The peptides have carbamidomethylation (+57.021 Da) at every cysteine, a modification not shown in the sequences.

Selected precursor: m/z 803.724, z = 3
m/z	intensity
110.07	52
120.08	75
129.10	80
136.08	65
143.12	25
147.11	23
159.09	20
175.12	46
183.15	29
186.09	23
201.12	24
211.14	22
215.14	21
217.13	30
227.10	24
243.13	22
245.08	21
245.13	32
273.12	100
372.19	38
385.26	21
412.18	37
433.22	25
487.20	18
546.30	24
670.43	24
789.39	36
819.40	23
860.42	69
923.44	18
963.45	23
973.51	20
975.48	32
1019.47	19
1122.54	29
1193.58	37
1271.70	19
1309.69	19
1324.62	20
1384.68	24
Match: EDIEVYYIPANEIANELGNSR, 0.99
Modifications: none | Matched intensity: 34% | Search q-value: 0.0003 | Measured neutral mass: 2408.150 Da | Order not shown by the fragments: E1-D2, I3-E4, V5-I8, N11-E12, N15-E16, G18-S20
Annotated peaks:
| m/z | ion |
|---|---|
| 136.08 | Y immonium |
| 175.12 | y1 |
| 245.08 | b2 |
| 412.18 | int(PANE) |
| 433.22 | y4 |
| 487.20 | b4 |
| 546.30 | y5 |
| 789.39 | y7 |
| 860.42 | y8 |
| 973.51 | y9 |
| 1122.54 | b9 |
| 1193.58 | b10 |
| 1384.68 | y13 |

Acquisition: Digestion of the proteins employed trypsin. Fragmentation was carried out by HCD, with Orbitrap Exploris 480 as the instrument.